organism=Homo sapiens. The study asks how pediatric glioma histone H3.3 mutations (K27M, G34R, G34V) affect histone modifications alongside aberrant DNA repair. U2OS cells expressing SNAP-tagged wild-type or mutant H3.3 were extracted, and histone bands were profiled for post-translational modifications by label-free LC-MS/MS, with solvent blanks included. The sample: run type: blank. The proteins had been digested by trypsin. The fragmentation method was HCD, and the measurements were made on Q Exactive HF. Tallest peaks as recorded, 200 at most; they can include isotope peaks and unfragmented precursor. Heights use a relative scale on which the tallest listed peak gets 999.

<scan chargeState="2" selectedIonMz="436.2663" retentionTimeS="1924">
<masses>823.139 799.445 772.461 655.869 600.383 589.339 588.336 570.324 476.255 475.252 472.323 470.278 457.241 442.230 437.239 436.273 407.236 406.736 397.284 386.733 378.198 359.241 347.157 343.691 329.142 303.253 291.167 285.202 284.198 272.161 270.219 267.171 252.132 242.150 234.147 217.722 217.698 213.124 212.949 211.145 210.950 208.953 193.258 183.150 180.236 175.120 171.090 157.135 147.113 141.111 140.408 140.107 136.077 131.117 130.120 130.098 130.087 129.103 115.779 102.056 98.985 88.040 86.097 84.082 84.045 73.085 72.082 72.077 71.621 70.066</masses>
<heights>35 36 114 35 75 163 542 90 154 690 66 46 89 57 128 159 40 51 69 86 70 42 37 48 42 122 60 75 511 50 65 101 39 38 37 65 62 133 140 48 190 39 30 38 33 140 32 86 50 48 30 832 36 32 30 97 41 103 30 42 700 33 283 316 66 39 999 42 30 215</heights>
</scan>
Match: VK(prop)LPSGSK (prob. 90%)
PTMs: propionylation on K2 | Monoisotopic mass: 870.5175 Da | Precursor mass error: +0.7 ppm | Matched intensity: 54% | Cleavages seen: 7 of 7 | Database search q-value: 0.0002 | Protein: Large ribosomal subunit protein uL2 (RPL8, P62917) | Position in protein: 148-155 | Order not fixed by the main ion series: none
Interpreted peaks:
m/z 72.082: V immonium
m/z 475.252: y5
m/z 588.336: y6
m/z 284.198: b2
m/z 84.082: K-NH3 immonium
m/z 86.097: L/I immonium
m/z 70.066: P immonium
m/z 589.339: y6 iso1
m/z 476.255: y5 iso1
m/z 772.461: y7
m/z 129.103: y1-H2O
m/z 267.171: b2-NH3
m/z 570.324: y6-H2O
m/z 457.241: y5-H2O
m/z 386.733: y7++
m/z 285.202: b2 iso1
m/z 378.198: y4
m/z 397.284: b3
m/z 291.167: y3
m/z 147.113: y1
m/z 211.145: internal-LP
m/z 130.087: y1-NH3
m/z 73.085: V immonium iso1
m/z 183.150: internal-LP-CO
m/z 234.147: y2